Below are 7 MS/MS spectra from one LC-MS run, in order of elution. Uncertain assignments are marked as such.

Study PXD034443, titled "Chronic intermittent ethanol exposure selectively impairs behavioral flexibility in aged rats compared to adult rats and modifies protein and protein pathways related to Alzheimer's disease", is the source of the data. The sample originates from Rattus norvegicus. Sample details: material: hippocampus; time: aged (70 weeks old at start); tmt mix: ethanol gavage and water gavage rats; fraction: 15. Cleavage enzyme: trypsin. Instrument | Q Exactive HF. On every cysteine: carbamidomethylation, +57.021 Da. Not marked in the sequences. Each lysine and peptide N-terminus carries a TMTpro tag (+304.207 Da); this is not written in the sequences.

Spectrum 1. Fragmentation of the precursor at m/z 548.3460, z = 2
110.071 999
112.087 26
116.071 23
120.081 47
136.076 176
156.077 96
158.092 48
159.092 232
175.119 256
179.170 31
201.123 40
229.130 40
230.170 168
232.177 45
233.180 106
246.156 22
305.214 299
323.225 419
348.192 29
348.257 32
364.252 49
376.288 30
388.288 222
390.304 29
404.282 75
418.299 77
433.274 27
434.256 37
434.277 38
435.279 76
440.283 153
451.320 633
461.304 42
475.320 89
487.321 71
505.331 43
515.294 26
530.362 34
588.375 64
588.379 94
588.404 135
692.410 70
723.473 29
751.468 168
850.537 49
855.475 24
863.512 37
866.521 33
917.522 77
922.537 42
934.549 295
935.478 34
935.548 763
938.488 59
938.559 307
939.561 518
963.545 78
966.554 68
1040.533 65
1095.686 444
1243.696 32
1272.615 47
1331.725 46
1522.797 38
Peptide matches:
* VALYVAR | fairly confident, 90%
Theoretical neutral mass: 1094.6773 Da
Precursor error: +0.2 ppm
Precursor neutral mass: 1094.677 Da
Ions assigned: 112.09 -> Imm-R-NH3, 136.08 -> Imm-Y, 158.09 -> y1-NH3, 175.12 -> y1, 229.13 -> y2-NH3, 246.16 -> y2, 305.21 -> cleaved tag, 376.29 -> a1, 404.28 -> b1, 475.32 -> b2, 588.40 -> b3, 692.41 -> y6, 723.47 -> a4, 751.47 -> b4, 850.54 -> b5, 1095.69 -> parent

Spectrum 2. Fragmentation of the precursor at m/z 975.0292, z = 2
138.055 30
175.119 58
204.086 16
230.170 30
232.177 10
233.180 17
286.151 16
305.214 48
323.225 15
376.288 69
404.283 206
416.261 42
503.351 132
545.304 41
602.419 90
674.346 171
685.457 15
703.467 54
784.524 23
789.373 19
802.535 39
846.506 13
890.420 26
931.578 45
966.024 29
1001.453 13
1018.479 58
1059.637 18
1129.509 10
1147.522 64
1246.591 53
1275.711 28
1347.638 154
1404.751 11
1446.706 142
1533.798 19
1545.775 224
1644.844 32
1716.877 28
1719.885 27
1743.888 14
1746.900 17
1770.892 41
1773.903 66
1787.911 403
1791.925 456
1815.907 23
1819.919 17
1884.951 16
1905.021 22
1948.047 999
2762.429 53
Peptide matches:
* VVVTVEQTDEELQR | confident, 99%
Theoretical neutral mass: 1948.0438 Da
Precursor error: +0.0 ppm
Precursor neutral mass: 1948.044 Da
Ions assigned: 175.12 -> y1, 286.15 -> y2-NH3, 305.21 -> cleaved tag, 376.29 -> a1, 404.28 -> b1, 416.26 -> y3, 503.35 -> b2, 545.30 -> y4, 602.42 -> b3, 674.35 -> y5, 685.46 -> b4-H2O, 703.47 -> b4, 784.52 -> b5-H2O, 789.37 -> y6, 802.54 -> b5, 890.42 -> y7, 931.58 -> b6, 966.02 -> parent-H2O^2, 1001.45 -> y8-NH3, 1018.48 -> y8, 1059.64 -> b7, 1129.51 -> y9-H2O, 1147.52 -> y9, 1246.59 -> y10, 1275.71 -> b9, 1347.64 -> y11, 1404.75 -> b10, 1446.71 -> y12, 1533.80 -> b11, 1545.78 -> y13

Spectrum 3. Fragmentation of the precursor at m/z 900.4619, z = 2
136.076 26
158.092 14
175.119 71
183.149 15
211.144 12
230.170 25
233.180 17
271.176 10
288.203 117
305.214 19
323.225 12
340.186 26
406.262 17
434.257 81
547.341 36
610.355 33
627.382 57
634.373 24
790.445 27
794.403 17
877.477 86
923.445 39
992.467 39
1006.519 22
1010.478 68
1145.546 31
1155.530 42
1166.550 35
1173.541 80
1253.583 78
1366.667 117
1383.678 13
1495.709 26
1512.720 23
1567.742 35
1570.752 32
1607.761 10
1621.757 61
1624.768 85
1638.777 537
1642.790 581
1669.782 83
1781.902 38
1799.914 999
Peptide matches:
* ELSCESYPIELR | confident, 99%
Theoretical neutral mass: 1798.9096 Da
Precursor error: -0.2 ppm
Precursor neutral mass: 1798.909 Da
Ions assigned: 136.08 -> Imm-Y, 158.09 -> y1-NH3, 175.12 -> y1, 271.18 -> y2-NH3, 288.20 -> y2, 305.21 -> cleaved tag, 340.19 -> internal PIE, 406.26 -> a1, 434.26 -> b1, 547.34 -> b2, 610.36 -> y5-NH3, 627.38 -> y5, 634.37 -> b3, 790.45 -> y6, 794.40 -> b4, 877.48 -> y7, 923.45 -> b5, 992.47 -> b6-H2O, 1006.52 -> y8, 1010.48 -> b6, 1145.55 -> a7, 1155.53 -> b7-H2O, 1166.55 -> y9, 1173.54 -> b7, 1253.58 -> y10, 1366.67 -> y11, 1383.68 -> b9, 1512.72 -> b10, 1799.91 -> parent

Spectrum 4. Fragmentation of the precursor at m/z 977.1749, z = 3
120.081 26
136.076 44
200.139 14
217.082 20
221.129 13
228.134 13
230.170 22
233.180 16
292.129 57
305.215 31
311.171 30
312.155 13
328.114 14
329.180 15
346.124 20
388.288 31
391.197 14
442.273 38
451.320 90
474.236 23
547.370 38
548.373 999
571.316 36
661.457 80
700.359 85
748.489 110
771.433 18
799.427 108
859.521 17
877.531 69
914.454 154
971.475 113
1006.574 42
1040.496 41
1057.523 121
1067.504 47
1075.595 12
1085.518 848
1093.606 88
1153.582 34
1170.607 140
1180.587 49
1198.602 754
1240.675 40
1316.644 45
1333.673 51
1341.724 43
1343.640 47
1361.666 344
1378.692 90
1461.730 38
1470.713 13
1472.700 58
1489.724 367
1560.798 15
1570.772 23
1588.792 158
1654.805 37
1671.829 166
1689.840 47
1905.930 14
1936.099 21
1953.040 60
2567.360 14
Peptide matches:
* HEEVDGNIYQVTFSEESLPK | confident, 99%
Theoretical neutral mass: 2928.5002 Da
Precursor error: +0.9 ppm
Precursor neutral mass: 2928.503 Da
Ions assigned: 120.08 -> Imm-F, 136.08 -> Imm-Y, 200.14 -> internal NI-CO, 217.08 -> internal SE, 228.13 -> internal NI, 292.13 -> internal YQ, 305.22 -> cleaved tag, 311.17 -> internal QVT-H2O, 328.11 -> internal SEE-H2O, 329.18 -> internal QVT, 346.12 -> internal SEE, 391.20 -> internal NIY, 442.27 -> b1, 451.32 -> y1, 548.37 -> y2, 571.32 -> b2, 661.46 -> y3, 700.36 -> b3, 748.49 -> y4, 771.43 -> a4, 799.43 -> b4, 859.52 -> y5-H2O, 877.53 -> y5, 914.45 -> b5, 971.48 -> b6, 1006.57 -> y6, 1057.52 -> a7, 1067.50 -> b7-H2O, 1075.60 -> y7-H2O, 1085.52 -> b7, 1093.61 -> y7, 1170.61 -> a8, 1180.59 -> b8-H2O, 1198.60 -> b8, 1240.68 -> y8, 1333.67 -> a9, 1341.72 -> y9, 1361.67 -> b9, 1461.73 -> a10, 1472.70 -> b10-NH3, 1489.72 -> b10, 1560.80 -> a11, 1570.77 -> b11-H2O, 1588.79 -> b11, 1671.83 -> b12-H2O, 1689.84 -> b12, 1905.93 -> b14-H2O

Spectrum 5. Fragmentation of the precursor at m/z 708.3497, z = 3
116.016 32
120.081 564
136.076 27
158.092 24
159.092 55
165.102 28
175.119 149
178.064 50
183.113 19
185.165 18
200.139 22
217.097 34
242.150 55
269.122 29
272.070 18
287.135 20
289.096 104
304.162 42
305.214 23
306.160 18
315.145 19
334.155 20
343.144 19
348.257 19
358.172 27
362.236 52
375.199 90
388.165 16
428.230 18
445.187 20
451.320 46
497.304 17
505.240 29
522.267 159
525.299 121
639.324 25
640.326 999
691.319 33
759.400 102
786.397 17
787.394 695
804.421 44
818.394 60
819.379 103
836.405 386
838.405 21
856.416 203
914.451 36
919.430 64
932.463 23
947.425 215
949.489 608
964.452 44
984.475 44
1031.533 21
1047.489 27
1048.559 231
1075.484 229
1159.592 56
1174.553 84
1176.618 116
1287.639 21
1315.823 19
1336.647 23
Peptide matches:
* GYDFCQVLQWFAER | confident, 99%
Theoretical neutral mass: 2122.0267 Da
Precursor error: +0.3 ppm
Precursor neutral mass: 2122.027 Da
Ions assigned: 120.08 -> Imm-F, 136.08 -> Imm-Y, 158.09 -> y1-NH3, 159.09 -> Imm-W, 175.12 -> y1, 242.15 -> internal LQ, 287.14 -> y2-NH3, 289.10 -> internal CQ, 304.16 -> y2, 305.21 -> cleaved tag, 306.16 -> internal WF-CO, 315.15 -> internal QW, 334.16 -> internal WF, 358.17 -> y3-NH3, 362.24 -> b1, 375.20 -> y3, 388.17 -> internal CQV, 428.23 -> internal LQW, 497.30 -> a2, 505.24 -> y4-NH3, 522.27 -> y4, 525.30 -> b2, 640.33 -> b3, 691.32 -> y5-NH3, 759.40 -> a4, 787.39 -> b4, 818.39 -> y6-H2O, 819.38 -> y6-NH3, 836.41 -> y6, 919.43 -> a5, 932.46 -> y7-NH3, 947.43 -> b5, 949.49 -> y7, 1031.53 -> y8-NH3, 1047.49 -> a6, 1048.56 -> y8, 1075.48 -> b6, 1159.59 -> y9-NH3, 1174.55 -> b7, 1176.62 -> y9, 1287.64 -> b8, 1336.65 -> y10

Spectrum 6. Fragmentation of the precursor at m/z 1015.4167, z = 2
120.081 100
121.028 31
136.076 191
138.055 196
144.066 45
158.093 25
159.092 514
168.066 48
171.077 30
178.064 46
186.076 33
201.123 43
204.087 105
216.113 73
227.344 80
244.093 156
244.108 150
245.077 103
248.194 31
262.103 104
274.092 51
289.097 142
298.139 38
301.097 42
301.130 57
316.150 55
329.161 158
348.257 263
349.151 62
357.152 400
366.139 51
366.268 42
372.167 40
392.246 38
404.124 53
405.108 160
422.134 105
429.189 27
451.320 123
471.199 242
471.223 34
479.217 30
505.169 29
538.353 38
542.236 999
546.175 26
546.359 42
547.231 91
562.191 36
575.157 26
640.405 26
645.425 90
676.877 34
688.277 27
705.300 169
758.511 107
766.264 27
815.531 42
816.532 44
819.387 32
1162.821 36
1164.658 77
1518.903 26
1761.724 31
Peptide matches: unknown
Precursor neutral mass: 2028.819 Da

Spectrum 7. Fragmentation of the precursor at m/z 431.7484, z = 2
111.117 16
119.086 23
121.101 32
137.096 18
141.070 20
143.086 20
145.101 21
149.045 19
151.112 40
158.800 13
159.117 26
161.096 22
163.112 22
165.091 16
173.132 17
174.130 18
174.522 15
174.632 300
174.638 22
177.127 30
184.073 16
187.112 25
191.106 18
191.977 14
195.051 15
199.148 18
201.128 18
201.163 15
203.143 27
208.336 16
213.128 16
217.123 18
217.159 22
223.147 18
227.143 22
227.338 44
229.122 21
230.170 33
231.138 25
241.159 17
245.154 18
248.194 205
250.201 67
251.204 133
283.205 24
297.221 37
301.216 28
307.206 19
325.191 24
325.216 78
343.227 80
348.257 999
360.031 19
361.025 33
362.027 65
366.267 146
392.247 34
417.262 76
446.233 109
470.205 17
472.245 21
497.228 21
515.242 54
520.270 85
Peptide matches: no confident match
Precursor neutral mass: 861.482 Da